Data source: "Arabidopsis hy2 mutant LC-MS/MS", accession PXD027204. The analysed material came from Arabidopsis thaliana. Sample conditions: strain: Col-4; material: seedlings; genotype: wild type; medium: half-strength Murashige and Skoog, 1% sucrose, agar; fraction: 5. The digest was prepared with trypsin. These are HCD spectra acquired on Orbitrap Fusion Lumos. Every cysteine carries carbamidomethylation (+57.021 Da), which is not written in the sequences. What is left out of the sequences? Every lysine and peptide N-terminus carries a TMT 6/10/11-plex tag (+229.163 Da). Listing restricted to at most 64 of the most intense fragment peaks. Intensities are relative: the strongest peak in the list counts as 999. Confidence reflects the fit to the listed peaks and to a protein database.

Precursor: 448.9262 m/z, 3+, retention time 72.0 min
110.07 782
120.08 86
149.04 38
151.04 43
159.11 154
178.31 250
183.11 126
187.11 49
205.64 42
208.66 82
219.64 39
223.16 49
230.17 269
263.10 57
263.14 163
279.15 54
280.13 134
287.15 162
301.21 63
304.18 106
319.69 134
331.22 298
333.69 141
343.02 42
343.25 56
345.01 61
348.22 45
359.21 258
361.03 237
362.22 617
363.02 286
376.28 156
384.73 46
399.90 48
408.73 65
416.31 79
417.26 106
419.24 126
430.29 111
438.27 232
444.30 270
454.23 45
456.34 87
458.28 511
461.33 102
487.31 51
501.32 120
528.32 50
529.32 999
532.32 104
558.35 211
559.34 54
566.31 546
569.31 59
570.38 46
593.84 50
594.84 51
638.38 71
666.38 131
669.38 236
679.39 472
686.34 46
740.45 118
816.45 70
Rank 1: EVAHIFRPF, probability 0.99
Molecular formula: C62[13C]4H98N15[15N]O14
Monoisotopic mass: 1343.7553 Da
Backbone bonds with an ion: 7 of 8
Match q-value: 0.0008
Measured neutral mass: 1343.757 Da
Order taken from the database: P8-F9
Identified fragments: y2 +PF = 263.14, y3 +R = 419.24, y4 +F = 566.31, y5 +I = 679.39, y6 +H = 816.45, y6^2 = 408.73, b1 +E = 359.21, b2 +V = 458.28, b3 +A = 529.32, b4 +H = 666.38, b4^2 = 333.69, a1 = 331.22, a2 = 430.29, a3 = 501.32, a4 = 638.38, internal FR = 304.18, internal IFR = 417.26, imm(H) = 110.07, imm(F) = 120.08, whole tag = 230.17